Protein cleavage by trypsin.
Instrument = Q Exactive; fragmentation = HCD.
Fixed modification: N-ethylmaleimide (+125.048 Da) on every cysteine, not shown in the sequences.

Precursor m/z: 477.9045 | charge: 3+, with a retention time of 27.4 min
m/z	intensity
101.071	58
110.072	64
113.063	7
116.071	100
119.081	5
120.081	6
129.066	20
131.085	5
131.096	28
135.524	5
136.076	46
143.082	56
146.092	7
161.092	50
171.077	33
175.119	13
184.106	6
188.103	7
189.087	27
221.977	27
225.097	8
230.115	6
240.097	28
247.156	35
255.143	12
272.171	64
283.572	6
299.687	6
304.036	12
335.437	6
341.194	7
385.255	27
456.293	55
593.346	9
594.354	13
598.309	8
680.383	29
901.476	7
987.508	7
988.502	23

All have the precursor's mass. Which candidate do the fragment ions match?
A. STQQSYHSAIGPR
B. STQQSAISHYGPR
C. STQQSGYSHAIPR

Best fit: C
Ion types: b and y; matched: 4 for A, 4 for B and 8 for C.

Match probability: 99%
Labelled peaks: 272.171: y2; 110.072: imm(H); 101.071: imm(Q); 456.293: y4; 161.092: a2; 136.076: imm(Y); 171.077: b2-H2O; 680.383: y6; 385.255: y3; 189.087: b2; 175.119: y1; 255.143: y2-NH3; 593.346: y5; 225.097: int(SH); 987.508: y9; 230.115: int(TQ)